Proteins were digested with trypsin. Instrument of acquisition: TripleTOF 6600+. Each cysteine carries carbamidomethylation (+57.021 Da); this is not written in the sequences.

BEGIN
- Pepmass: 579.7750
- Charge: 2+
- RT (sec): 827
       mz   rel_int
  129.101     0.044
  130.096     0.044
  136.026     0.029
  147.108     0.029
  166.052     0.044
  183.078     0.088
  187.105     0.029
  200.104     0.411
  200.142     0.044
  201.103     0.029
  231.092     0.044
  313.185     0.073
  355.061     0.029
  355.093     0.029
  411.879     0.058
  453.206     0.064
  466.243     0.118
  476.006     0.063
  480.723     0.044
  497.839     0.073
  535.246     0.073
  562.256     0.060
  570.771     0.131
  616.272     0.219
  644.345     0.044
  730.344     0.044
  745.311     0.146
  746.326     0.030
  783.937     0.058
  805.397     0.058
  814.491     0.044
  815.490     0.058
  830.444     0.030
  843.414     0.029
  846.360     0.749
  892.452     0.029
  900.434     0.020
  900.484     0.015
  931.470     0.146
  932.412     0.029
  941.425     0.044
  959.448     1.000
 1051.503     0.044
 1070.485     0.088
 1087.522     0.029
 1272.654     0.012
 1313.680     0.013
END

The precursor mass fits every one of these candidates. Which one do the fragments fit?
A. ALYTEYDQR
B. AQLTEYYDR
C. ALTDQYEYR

AQLTEYYDR, listed as B.

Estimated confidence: 99%
Peak identities: 183.08 = b2-NH3; 200.10 = b2; 313.19 = b3; 453.21 = y3; 535.25 = y8-H2O 2+; 570.77 = precursor-H2O 2+; 616.27 = y4; 745.31 = y5; 846.36 = y6; 941.43 = y7-H2O; 959.45 = y7; 1070.49 = y8-NH3; 1087.52 = y8